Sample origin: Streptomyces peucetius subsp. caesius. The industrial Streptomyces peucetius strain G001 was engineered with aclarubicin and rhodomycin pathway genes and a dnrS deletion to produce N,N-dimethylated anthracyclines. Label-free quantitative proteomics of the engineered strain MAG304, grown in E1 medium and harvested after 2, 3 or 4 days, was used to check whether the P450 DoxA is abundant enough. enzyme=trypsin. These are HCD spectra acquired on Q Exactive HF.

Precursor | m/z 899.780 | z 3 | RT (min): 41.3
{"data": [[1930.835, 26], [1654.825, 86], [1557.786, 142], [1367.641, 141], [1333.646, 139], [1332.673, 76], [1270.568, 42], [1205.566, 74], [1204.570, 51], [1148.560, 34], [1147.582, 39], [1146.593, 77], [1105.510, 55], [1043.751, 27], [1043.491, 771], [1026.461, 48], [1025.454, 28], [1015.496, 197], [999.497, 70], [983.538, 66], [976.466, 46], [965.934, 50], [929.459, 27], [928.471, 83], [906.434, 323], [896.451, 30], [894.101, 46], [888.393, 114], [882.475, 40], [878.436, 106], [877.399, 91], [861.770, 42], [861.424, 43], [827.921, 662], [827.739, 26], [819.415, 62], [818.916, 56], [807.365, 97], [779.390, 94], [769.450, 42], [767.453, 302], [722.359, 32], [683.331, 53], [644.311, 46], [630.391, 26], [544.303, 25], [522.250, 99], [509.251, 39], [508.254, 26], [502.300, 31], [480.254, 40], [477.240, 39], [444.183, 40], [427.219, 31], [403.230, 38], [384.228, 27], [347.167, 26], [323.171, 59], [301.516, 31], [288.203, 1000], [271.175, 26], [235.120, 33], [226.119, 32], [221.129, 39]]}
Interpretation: DGRDTVYVHPPQWYTDHKVDLR (confident, 99%)
Observed mass: 2696.318 Da
Stretches of unproven order: D1-D4, T5-Y7, P11-Q12, L21-R22
Identified fragments: {"288.203": "y2", "1043.491": "b9", "827.921": "y13^2+", "906.434": "b8", "767.453": "y6", "1015.496": "a9", "1557.786": "y12", "878.436": "a8", "522.250": "b9^2+", "807.365": "b7", "779.390": "y12^2+", "1654.825": "y13", "1146.593": "y9", "1332.673": "y10", "1205.566": "b20^2+", "983.538": "y8", "819.415": "y13-NH3^2+", "323.171": "internal PPQ", "818.916": "y13-H2O^2+", "683.331": "b12^2+", "965.934": "b16^2+", "1026.461": "b9-NH3", "894.101": "precursor-NH3^3+", "444.183": "b4", "480.254": "internal DHKV", "882.475": "y7", "509.251": "internal PPQW", "403.230": "y3", "235.120": "internal HP", "226.119": "internal PQ", "722.359": "y11-NH3^2+", "502.300": "y4", "896.451": "y14^2+", "1025.454": "b17-H2O^2+", "384.228": "y6^2+", "630.391": "y5", "271.175": "y2-NH3"}